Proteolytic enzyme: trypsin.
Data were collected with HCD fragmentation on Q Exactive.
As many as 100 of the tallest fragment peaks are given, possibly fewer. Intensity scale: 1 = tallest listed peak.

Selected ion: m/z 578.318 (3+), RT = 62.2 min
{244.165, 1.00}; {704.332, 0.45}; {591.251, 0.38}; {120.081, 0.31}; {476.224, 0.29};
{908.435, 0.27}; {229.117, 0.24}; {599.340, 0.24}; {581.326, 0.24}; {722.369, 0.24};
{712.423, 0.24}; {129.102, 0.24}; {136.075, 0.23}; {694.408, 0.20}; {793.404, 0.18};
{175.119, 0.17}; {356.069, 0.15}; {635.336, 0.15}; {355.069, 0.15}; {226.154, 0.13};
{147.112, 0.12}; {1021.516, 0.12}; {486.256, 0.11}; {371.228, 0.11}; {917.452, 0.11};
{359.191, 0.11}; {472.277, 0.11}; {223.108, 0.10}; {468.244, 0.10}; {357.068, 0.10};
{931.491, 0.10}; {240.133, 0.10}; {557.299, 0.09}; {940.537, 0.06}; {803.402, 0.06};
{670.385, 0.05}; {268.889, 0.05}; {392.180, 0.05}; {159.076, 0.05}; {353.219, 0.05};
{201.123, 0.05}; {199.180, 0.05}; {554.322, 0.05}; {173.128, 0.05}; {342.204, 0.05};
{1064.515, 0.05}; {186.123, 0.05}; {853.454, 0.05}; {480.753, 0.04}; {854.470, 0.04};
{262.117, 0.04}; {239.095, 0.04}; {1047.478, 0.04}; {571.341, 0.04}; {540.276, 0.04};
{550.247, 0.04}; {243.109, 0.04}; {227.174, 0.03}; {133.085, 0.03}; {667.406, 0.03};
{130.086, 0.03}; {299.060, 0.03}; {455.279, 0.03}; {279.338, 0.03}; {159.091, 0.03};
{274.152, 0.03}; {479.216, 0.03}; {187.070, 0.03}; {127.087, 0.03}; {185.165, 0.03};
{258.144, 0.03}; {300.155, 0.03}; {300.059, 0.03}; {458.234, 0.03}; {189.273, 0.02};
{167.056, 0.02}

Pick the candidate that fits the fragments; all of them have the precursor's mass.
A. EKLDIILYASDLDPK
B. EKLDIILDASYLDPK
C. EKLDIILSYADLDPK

Option B: EKLDIILDASYLDPK.

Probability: 99%
Fragment matches: 147.112 [y1], 244.165 [y2], 359.191 [y3], 472.277 [y4], 635.336 [y5], 722.369 [y6], 793.404 [y7], 908.435 [y8], 1021.516 [y9], 258.144 [b2], 371.228 [b3], 486.256 [b4], 599.340 [b5], 712.423 [b6], 940.537 [b8], 129.102 [y1-H2O], 130.086 [y1-NH3], 226.154 [y2-H2O], 240.133 [b2-H2O], 353.219 [b3-H2O], 468.244 [b4-H2O], 581.326 [b5-H2O], 694.408 [b6-H2O], 571.341 [a5], 159.076 [internal-AS], 187.070 [internal-DA], 199.180 [internal-II-CO], 201.123 [internal-LD-CO], 227.174 [internal-II], 229.117 [internal-LD], 300.155 [internal-LDA], 342.204 [internal-LDI], 392.180 [internal-YLD], 479.216 [internal-SYLD], 136.075 [imm. Y]